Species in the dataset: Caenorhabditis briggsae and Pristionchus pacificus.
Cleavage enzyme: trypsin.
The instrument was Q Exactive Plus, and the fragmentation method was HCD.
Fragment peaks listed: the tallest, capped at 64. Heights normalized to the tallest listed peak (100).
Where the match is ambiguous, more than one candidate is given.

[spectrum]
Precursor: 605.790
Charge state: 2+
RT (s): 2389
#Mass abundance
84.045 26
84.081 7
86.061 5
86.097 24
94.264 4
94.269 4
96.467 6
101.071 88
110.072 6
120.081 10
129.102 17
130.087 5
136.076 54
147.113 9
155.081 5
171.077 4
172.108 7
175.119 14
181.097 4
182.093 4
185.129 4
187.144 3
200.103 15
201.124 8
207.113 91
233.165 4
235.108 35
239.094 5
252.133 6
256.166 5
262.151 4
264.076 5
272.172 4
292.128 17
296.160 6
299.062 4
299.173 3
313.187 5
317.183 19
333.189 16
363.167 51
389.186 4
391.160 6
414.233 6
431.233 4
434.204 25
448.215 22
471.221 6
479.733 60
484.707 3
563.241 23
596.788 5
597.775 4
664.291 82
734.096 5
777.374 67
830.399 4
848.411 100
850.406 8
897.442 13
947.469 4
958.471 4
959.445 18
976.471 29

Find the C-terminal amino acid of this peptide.
Arginine (R)

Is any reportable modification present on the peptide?
No, there is none to report.

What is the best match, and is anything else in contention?
#1 AYQALTDDASR	99%

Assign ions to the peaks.
175.12 -> y1 | 262.15 -> y2 | 333.19 -> y3 | 448.22 -> y4 | 563.24 -> y5 | 664.29 -> y6 | 777.37 -> y7 | 389.19 -> y7^2 | 848.41 -> y8 | 976.47 -> y9 | 235.11 -> b2 | 363.17 -> b3 | 434.20 -> b4 | 830.40 -> y8-18 | 959.45 -> y9-17 | 479.73 -> y9-18^2 | 207.11 -> a2 | 596.79 -> precursor-18^2 | 172.11 -> internal-QA-28 | 185.13 -> internal-AL | 200.10 -> internal-QA | 292.13 -> internal-YQ | 313.19 -> internal-QAL | 414.23 -> internal-QALT | 84.05 -> imm(Q-17) | 86.10 -> imm(L/I) | 101.07 -> imm(Q) | 136.08 -> imm(Y)

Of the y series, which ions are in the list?
y1, y2, y3, y4, y5, y6, y7, y8 and y9.